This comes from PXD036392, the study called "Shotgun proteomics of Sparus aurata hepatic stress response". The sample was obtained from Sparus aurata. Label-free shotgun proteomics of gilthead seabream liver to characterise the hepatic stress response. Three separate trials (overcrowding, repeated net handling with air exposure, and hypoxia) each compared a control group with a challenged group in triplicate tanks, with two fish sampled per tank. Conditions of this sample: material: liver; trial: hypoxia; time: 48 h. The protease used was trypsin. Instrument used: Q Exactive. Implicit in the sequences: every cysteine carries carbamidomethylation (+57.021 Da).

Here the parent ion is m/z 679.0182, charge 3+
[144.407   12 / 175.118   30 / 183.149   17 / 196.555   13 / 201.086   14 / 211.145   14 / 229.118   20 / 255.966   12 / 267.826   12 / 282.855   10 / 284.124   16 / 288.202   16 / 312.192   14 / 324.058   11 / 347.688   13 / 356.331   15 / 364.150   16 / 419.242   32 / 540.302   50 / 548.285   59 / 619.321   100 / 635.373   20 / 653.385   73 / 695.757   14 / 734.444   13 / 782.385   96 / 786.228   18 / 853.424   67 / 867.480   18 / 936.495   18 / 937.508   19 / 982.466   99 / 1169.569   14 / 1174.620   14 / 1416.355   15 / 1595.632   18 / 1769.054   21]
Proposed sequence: PLTVEIVDSVEAYAEMLR [almost certain]
Mods: none
Formula: C90H147N21O30S
Theoretical neutral mass: 2034.0343 Da
Precursor error: -0.8 ppm
Intensity explained: 76%
Order not fixed by the main ion series: P1-L2, V4-E5, V7-D8, S9-V10
Peak labels: y5 619.321 | y8 982.466 | y6 782.385 | b6 653.385 | y7 853.424 | y4 548.285 | b5 540.302 | y3 419.242 | y1 175.118 | b6-H2O 635.373 | VE internal 229.118 | b8 867.480 | b9-H2O 936.495 | a2 183.149 | EAY internal 364.150 | y2 288.202 | EA internal 201.086 | b3 312.192 | b2 211.145 | b7-H2O 734.444